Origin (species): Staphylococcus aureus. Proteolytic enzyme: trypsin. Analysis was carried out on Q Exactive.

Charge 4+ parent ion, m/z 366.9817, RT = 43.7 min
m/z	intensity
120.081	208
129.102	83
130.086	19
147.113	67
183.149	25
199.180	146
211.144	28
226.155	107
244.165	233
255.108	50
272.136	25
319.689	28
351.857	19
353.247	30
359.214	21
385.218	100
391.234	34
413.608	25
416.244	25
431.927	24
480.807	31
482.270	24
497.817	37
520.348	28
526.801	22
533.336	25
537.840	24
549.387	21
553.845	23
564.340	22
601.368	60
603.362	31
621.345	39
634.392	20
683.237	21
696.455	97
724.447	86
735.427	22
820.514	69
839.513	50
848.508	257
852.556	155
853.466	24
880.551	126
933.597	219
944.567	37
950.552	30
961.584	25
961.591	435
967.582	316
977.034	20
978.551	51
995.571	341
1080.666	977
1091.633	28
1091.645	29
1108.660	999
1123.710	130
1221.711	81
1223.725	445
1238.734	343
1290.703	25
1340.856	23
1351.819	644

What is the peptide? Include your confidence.
LIDRPIRPLFPK
ID confidence: almost certain

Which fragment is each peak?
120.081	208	Imm-F
129.102	83	y1-H2O
130.086	19	y1-NH3
147.113	67	y1
183.149	25	unknown
199.180	146	a2
211.144	28	unknown
226.155	107	y2-H2O
244.165	233	y2
255.108	50	unknown
272.136	25	unknown
319.689	28	unknown
351.857	19	unknown
353.247	30	unknown
359.214	21	unknown
385.218	100	int. IDR
391.234	34	y3
413.608	25	unknown
416.244	25	unknown
431.927	24	unknown
480.807	31	unknown
482.270	24	int. IDRP
497.817	37	unknown
520.348	28	unknown
526.801	22	unknown
533.336	25	unknown
537.840	24	b9^2+
549.387	21	unknown
553.845	23	y9-NH3^2+
564.340	22	unknown
601.368	60	y5
603.362	31	unknown
621.345	39	unknown
634.392	20	unknown
683.237	21	unknown
696.455	97	unknown
724.447	86	int. PIRPLF
735.427	22	unknown
820.514	69	unknown
839.513	50	unknown
848.508	257	unknown
852.556	155	unknown
853.466	24	unknown
880.551	126	unknown
933.597	219	a8
944.567	37	b8-NH3
950.552	30	unknown
961.584	25	unknown
961.591	435	b8
967.582	316	unknown
977.034	20	unknown
978.551	51	unknown
995.571	341	unknown
1080.666	977	unknown
1091.633	28	unknown
1091.645	29	unknown
1108.660	999	unknown
1123.710	130	y9
1221.711	81	y10-NH3
1223.725	445	unknown
1238.734	343	y10
1290.703	25	unknown
1340.856	23	unknown
1351.819	644	y11

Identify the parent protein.
Polyribonucleotide nucleotidyltransferase (pnp, Q99UJ8), residues 94 to 105.